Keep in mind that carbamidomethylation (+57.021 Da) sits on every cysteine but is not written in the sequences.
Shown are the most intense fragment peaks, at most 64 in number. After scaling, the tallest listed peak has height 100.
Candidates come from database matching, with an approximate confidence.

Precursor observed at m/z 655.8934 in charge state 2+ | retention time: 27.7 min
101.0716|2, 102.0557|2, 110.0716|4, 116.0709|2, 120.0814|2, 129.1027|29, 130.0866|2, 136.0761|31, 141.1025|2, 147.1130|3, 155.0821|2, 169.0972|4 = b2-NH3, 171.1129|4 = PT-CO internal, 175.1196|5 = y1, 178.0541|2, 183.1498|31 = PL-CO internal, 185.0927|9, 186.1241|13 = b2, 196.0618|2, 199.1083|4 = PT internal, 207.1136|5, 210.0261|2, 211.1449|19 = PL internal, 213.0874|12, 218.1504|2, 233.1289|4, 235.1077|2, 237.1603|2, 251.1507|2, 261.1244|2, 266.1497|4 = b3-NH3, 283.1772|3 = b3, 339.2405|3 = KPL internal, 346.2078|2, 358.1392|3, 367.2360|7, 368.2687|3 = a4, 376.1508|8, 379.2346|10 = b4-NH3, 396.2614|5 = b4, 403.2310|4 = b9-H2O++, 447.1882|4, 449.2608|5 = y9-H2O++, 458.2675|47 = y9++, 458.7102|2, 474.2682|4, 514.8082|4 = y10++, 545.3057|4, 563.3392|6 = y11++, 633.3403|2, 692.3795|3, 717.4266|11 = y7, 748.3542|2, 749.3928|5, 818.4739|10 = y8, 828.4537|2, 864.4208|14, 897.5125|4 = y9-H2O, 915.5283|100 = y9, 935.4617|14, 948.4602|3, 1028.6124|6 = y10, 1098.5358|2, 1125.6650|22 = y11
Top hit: GKPLPTGTATVIR
Estimated probability: 0.99
Other possibilities: none found
Modifications: none
Theoretical neutral mass: 1309.7718 Da
Error: +0.4 ppm
Explained intensity: 62%
Bond coverage: 6 of 12
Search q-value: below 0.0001
Protein: Cyclin-dependent kinase 1 (FUG_LOCUS397463, A0A4U9ERW7)
Taxon: Gibberella zeae
Observed mass: 1309.772 Da

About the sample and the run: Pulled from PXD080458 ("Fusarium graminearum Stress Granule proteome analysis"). The sample is from Fusarium graminearum. Recorded for this sample: extract: stress granule-enriched fraction. The proteins underwent trypsin digestion. The instrument was Q Exactive.